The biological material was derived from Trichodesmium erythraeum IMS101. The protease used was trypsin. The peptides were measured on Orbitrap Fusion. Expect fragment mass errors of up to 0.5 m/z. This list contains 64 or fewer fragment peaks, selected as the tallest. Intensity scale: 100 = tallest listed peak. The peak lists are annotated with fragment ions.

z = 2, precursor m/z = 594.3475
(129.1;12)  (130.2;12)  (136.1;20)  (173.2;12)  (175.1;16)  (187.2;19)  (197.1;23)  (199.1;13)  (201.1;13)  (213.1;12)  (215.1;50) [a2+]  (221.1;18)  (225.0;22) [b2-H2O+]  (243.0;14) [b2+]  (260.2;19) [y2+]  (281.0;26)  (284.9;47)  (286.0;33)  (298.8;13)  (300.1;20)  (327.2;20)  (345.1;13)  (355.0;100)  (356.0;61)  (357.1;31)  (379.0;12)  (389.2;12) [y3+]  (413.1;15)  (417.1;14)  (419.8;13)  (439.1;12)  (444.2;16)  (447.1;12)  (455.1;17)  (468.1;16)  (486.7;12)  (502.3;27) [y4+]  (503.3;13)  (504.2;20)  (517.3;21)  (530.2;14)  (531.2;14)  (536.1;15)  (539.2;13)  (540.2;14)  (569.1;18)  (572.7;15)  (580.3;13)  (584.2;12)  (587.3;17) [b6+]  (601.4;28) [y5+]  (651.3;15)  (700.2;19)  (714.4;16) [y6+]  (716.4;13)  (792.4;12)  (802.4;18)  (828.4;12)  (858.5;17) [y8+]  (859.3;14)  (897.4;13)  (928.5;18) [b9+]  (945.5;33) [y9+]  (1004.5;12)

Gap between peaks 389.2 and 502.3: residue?
A gap of 113.1 fits leucine or isoleucine (L/I), residue mass 113.1.

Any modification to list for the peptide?
No, there is none to report.

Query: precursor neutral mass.
It comes to 1186.680 Da, via (m/z − 1.00728) × 2.

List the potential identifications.
* ELSGSLVIEIK (near certain, 99%)

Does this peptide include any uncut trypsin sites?
It has none.